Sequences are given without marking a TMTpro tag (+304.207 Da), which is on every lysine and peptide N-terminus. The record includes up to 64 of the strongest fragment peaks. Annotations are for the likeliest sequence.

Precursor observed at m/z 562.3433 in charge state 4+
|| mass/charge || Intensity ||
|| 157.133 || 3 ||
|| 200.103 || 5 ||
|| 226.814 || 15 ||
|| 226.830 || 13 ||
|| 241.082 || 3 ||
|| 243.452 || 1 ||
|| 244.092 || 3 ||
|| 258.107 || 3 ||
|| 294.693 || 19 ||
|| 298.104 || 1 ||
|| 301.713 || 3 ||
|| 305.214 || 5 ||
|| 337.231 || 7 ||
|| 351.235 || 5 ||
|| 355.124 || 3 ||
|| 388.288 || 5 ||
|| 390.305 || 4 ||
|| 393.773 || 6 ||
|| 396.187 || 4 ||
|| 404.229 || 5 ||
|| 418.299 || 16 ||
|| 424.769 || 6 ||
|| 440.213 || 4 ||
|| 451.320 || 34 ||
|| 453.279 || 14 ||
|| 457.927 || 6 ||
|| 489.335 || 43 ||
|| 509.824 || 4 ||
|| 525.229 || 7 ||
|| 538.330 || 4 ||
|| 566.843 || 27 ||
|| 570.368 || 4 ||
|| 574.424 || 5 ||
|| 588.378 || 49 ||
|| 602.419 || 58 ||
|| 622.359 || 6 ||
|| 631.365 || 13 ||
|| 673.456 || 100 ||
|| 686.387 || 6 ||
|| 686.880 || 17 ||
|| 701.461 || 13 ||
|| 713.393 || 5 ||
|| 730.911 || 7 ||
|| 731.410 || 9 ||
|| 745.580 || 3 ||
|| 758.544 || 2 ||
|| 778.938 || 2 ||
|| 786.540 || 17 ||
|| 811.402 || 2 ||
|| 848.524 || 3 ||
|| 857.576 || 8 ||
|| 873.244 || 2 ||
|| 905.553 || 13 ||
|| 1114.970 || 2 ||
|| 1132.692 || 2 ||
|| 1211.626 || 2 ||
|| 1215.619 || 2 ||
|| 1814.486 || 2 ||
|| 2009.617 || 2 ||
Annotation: 451.32 y1 +K, 588.38 y2 +H, 294.69 y2++, 701.46 y3 +I, 351.24 y3++, 848.52 y4 +F, 424.77 y4++, 905.55 y5 +G, 453.28 y5++, 509.82 y6++ +I, 538.33 y7++ +G, 566.84 y8++ +G, 631.37 y9++ +E, 730.91 y11++ +AQ, 418.30 b1 +L, 489.34 b2 +A, 602.42 b3 +I, 673.46 b4 +A, 786.54 b5 +L, 857.58 b6 +A, 570.37 y2-H2O, 622.36 y9-H2O++, 686.39 y10-H2O++, 686.88 y10-NH3++, 778.94 y12-NH3++, 390.31 a1, 574.42 a3, 758.54 a5, 200.10 int. AQ, 244.09 int. EGG, 258.11 int. QE, 305.21 whole tag, 731.41 y11++ iso1
Rank 1: LAIALAQEGGIGFIHK [99%]
Theoretical neutral mass: 2245.3444 Da | Error: -0.1 ppm | Explained intensity: 82% | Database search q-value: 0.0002 | Precursor neutral mass: 2245.344 Da

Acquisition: The protease here was trypsin. Instrument for these spectra: Orbitrap Fusion Lumos.